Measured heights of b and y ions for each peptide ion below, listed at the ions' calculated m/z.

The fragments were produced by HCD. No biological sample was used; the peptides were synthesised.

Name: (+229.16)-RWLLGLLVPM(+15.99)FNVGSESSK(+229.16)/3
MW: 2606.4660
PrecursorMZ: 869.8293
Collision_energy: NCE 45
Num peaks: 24
286.679 50 b2(2+)
343.221 50 b3(2+)
376.276 619 y1
386.271 390 b1
399.763 100 b4(2+)
428.274 659 b5(2+)
463.308 480 y2
484.816 909 b6(2+)
541.358 659 b7(2+)
550.340 649 y3
590.892 290 b8(2+)
639.418 40 b9(2+)
679.382 280 y4
685.435 100 b3
766.414 290 y5
798.519 150 b4
823.436 999 y6
855.540 699 b5
922.504 270 y7
968.624 929 b6
1036.547 120 y8
1081.708 769 b7
1180.777 220 b8
1183.616 140 y9

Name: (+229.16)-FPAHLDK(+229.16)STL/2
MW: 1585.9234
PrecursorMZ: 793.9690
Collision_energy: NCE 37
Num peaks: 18
377.239 999 b1
474.291 80 b2
521.808 160 y7(2+)
545.328 170 b3
557.327 40 y8(2+)
605.853 260 y9(2+)
634.382 90 b7(2+)
677.440 529 y4
677.898 50 b8(2+)
682.387 180 b4
728.422 60 b9(2+)
792.466 340 y5
795.471 90 b5
905.551 280 y6
910.498 230 b6
1042.609 170 y7
1113.646 110 y8
1210.699 699 y9

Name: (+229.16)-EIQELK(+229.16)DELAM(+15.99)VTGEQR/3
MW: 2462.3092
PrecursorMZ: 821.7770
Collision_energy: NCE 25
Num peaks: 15
303.178 833 y2
600.374 333 b6(2+)
657.887 999 b7(2+)
722.408 333 b8(2+)
729.398 166 b4
778.950 333 b9(2+)
814.469 166 b10(2+)
867.966 333 y13(2+)
887.987 166 b11(2+)
937.521 333 b12(2+)
988.045 166 b13(2+)
1053.059 166 y16(2+)
1081.077 999 b15(2+)
1145.106 166 b16(2+)
1149.557 333 y10

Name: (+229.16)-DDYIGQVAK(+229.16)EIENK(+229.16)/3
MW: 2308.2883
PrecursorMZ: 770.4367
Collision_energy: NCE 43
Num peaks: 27
345.197 250 b1
376.276 200 y1
460.224 999 b2
490.319 250 y2
609.877 40 y6(2+)
619.361 170 y3
623.287 450 b3
645.395 40 y7(2+)
694.929 20 y8(2+)
724.911 60 b9(2+)
732.445 120 y4
736.371 180 b4
758.959 10 y9(2+)
787.469 40 y10(2+)
789.432 80 b10(2+)
793.393 120 b5
844.011 10 y11(2+)
845.974 20 b11(2+)
861.488 100 y5
910.496 20 b12(2+)
921.452 210 b6
925.543 20 y12(2+)
983.057 10 y13(2+)
1020.520 90 b7
1091.557 50 b8
1218.746 10 y6
1289.783 20 y7

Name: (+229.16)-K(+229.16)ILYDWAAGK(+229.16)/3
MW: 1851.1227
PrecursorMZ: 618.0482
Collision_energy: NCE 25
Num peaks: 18
294.218 20 b1(2+)
350.760 40 b2(2+)
376.276 40 y1
407.302 150 b3(2+)
433.297 200 y2
488.833 130 b4(2+)
504.334 300 y3
546.347 999 b5(2+)
575.371 200 y4
639.387 310 b6(2+)
674.905 500 b7(2+)
710.424 240 b8(2+)
738.934 20 b9(2+)
761.451 370 y5
876.478 80 y6
1039.541 60 y7
1091.687 40 b5
1152.625 20 y8

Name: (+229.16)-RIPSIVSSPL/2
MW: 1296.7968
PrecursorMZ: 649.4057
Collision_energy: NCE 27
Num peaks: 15
229.155 999 y2
316.187 140 y3
386.271 40 b1
398.766 40 b5(2+)
403.219 30 y4
448.300 110 b6(2+)
491.816 130 b7(2+)
499.355 50 b2
502.287 20 y5
535.332 729 b8(2+)
583.858 70 b9(2+)
796.524 20 b5
895.593 60 b6
982.625 50 b7
1069.657 210 b8

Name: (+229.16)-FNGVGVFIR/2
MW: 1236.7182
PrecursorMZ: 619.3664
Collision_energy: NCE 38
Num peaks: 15
175.119 999 y1
288.203 60 y2
377.239 290 b1
435.271 70 y3
491.282 130 b2
548.303 200 b3
591.361 280 y5
647.371 210 b4
690.430 60 y6
704.393 609 b5
747.451 190 y7
803.461 669 b6
861.494 410 y8
950.530 460 b7
1063.614 160 b8

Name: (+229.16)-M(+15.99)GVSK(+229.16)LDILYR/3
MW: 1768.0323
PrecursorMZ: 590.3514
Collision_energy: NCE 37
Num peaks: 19
175.119 686 y1
338.182 45 y2
377.206 45 b1
451.266 60 y3
489.296 60 b5(2+)
533.295 15 b3
545.838 30 b6(2+)
564.350 999 y4
575.363 104 y7(2+)
603.352 492 b7(2+)
618.879 104 y8(2+)
659.894 179 b8(2+)
668.414 89 y9(2+)
679.377 89 y5
696.924 745 y10(2+)
716.436 134 b9(2+)
792.461 60 y6
797.968 45 b10(2+)
1318.781 30 b8

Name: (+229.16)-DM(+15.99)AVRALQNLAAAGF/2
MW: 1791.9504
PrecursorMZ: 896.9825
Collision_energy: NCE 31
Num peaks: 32
166.086 100 y1
223.108 180 y2
294.145 90 y3
345.197 210 b1
365.182 60 y4
436.219 50 y5
492.233 20 b2
501.784 20 b7(2+)
549.303 20 y6
563.270 20 b3
565.813 40 b8(2+)
566.317 20 y11(2+)
622.835 140 b9(2+)
662.338 40 b4
663.346 10 y7
679.377 310 b10(2+)
714.895 739 b11(2+)
750.414 999 b12(2+)
785.932 789 b13(2+)
814.443 350 b14(2+)
818.439 20 b5
889.476 90 b6
1002.560 20 b7
1130.619 20 b8
1131.627 30 y11
1230.695 20 y12
1244.662 20 b9
1301.732 20 y13
1357.746 30 b10
1428.783 30 b11
1448.768 30 y14
1499.820 20 b12

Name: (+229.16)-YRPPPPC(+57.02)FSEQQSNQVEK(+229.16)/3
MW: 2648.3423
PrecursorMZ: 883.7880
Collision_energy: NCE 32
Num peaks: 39
372.224 64 b4(2+)
376.276 644 y1
393.234 129 b1
420.750 226 b5(2+)
469.276 97 b6(2+)
505.318 999 y2
531.293 32 y7(2+)
549.335 354 b2
604.387 806 y3
622.826 193 b8(2+)
646.387 64 b3
666.342 290 b9(2+)
730.863 677 b10(2+)
732.445 387 y4
743.440 32 b4
794.893 838 b11(2+)
840.493 64 b5
846.488 483 y5
858.922 806 b12(2+)
902.438 354 b13(2+)
933.520 935 y6
953.962 193 y14(2+)
959.459 419 b14(2+)
1002.488 97 y15(2+)
1023.489 516 b15(2+)
1051.015 258 y16(2+)
1061.579 387 y7
1073.023 258 b16(2+)
1097.576 64 b7
1129.065 161 y17(2+)
1137.544 193 b17(2+)
1189.637 193 y8
1244.645 97 b8
1318.680 64 y9
1331.677 97 b9
1405.712 64 y10
1460.719 226 b10
1588.778 97 b11
1716.837 32 b12

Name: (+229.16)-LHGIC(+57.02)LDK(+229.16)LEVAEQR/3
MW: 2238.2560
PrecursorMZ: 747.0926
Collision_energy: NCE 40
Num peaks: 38
175.119 709 y1
240.660 70 b2(2+)
269.171 80 b3(2+)
303.178 999 y2
325.713 40 b4(2+)
343.254 879 b1
405.728 100 b5(2+)
432.220 70 y3
480.313 400 b2
503.257 160 y4
519.784 50 b7(2+)
537.335 470 b3
601.359 390 y8(2+)
602.326 340 y5
650.419 230 b4
658.872 40 y9(2+)
698.413 130 b8(2+)
715.414 200 y10(2+)
731.368 190 y6
754.955 70 b9(2+)
795.430 90 y11(2+)
810.449 110 b5
819.476 240 b10(2+)
844.452 180 y7
851.972 60 y12(2+)
869.010 90 b11(2+)
880.482 220 y13(2+)
904.529 70 b12(2+)
923.533 60 b6
949.012 190 y14(2+)
969.050 40 b13(2+)
1033.079 80 b14(2+)
1038.560 270 b7
1201.710 190 y8
1316.737 70 y9
1429.821 30 y10
1589.852 70 y11
1759.957 40 y13

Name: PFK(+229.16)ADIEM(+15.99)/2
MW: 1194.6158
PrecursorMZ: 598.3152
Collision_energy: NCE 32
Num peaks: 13
166.053 350 y1
245.128 70 b2
295.096 120 y2
337.215 170 b4(2+)
394.729 999 b5(2+)
451.271 160 b6(2+)
515.792 240 b7(2+)
602.386 280 b3
673.423 120 b4
788.450 909 b5
901.534 310 b6
951.502 140 y6
1030.577 280 b7

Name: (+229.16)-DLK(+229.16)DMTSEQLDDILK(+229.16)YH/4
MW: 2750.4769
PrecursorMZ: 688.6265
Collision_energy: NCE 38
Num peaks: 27
156.077 999 y1
319.140 200 y2
338.703 50 y3(2+)
345.197 60 b1
395.245 80 y4(2+)
408.273 30 b3(2+)
451.787 50 y5(2+)
458.281 30 b2
465.787 240 b4(2+)
509.300 30 y6(2+)
531.307 90 b5(2+)
581.831 190 b6(2+)
625.347 140 b7(2+)
676.398 230 y3
689.868 320 b8(2+)
753.897 310 b9(2+)
789.482 150 y4
810.439 60 b10(2+)
811.789 180 b15(3+)
866.143 50 b16(3+)
867.953 80 b11(2+)
902.566 20 y5
925.466 350 b12(2+)
930.566 20 b4
982.008 30 b13(2+)
1017.593 20 y6
1132.620 30 y7